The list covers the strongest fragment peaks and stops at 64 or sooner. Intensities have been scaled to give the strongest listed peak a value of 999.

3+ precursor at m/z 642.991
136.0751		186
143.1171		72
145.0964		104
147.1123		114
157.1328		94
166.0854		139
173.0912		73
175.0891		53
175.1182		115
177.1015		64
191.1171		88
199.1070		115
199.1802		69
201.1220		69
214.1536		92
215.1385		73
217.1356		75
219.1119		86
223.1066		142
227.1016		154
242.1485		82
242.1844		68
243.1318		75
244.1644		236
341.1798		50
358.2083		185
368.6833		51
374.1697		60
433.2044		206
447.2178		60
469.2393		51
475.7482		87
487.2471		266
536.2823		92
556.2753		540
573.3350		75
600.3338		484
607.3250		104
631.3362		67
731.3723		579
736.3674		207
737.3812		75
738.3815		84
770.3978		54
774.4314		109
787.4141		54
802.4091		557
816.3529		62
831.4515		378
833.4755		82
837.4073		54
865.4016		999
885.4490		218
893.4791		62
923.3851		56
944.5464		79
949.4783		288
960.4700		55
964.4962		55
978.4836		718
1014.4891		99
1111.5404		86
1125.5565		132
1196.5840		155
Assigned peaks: y1 +K (147.11), y2 +P (244.16), y3 +N (358.21), y4 +E (487.25), y5 +I (600.33), y6 +M (731.37), y7 +A (802.41), y8 +F (949.48), b4 (536.28), b6 +AE (736.37), b6++ (368.68), b7 +E (865.40), b7++ (433.20), b8 +I (978.48), b9 +F (1125.56), b10 +A (1196.58), y3-NH3 (341.18), y4-H2O (469.24), b8-H2O (960.47), a7 (837.41), internal FA-CO (191.12), internal LE-CO (215.14), internal FA (219.11), internal LE (243.13), internal MIE (374.17)
Possible peptides: {"VLEH[Carbamidomethyl]AEEIFAMIENPK": "40%", "[Carbamidomethyl]-VLEHAEEIFAMIENPK": "20%", "VLE[Carbamidomethyl]HAEEIFAMIENPK": "10%"}
The fragments leave the site open.

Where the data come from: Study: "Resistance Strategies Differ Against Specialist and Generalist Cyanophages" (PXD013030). Sample conditions: organism: Synechococcus; treatment: cyanophage infection. Digested with trypsin. Run on Q Exactive, fragmented with HCD.